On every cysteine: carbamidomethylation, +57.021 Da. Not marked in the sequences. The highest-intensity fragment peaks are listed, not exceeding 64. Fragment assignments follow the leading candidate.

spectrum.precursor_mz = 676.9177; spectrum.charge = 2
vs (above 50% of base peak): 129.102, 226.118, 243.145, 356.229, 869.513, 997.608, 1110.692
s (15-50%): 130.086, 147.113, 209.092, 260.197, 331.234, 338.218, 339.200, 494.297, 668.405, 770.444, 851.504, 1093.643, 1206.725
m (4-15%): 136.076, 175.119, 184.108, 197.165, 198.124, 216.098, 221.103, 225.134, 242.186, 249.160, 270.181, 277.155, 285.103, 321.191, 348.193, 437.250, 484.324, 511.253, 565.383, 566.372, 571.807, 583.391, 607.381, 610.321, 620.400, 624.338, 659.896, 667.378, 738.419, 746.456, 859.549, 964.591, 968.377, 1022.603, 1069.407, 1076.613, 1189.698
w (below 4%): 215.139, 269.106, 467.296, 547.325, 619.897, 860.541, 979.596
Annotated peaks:
129.102  y1-18
130.086  y1-17
136.076  Imm-Y
147.113  y1
225.134  b2-18
226.118  b2-17
242.186  y2-18
243.145  b2
249.160  int. YI-28
260.197  y2
277.155  int. YI
331.234  y3
338.218  b3-18
339.200  b3-17
348.193  int. IYA
356.229  b3
467.296  b4-17
484.324  b4
494.297  y4
511.253  int. YIYA
547.325  b9^2+
565.383  b5-18
583.391  b5
607.381  y5
619.897  y10^2+
620.400  y10^2+ 13C
668.405  precursor-17^2+
746.456  b6
770.444  y6
869.513  y7
997.608  y8
1022.603  b8
1076.613  b9-17
1093.643  b9
1110.692  y9
1189.698  b10-17
1206.725  b10
Putative peptide: NKIKVYIYALK (prob. 0.99)
Mods: none; Chemical formula: C66H109N15O15; Error: -1.4 ppm; Stretches of unproven order: none

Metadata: Sample origin: Homo sapiens. Peptides were generated by digestion with trypsin. For these spectra the fragmentation method was HCD.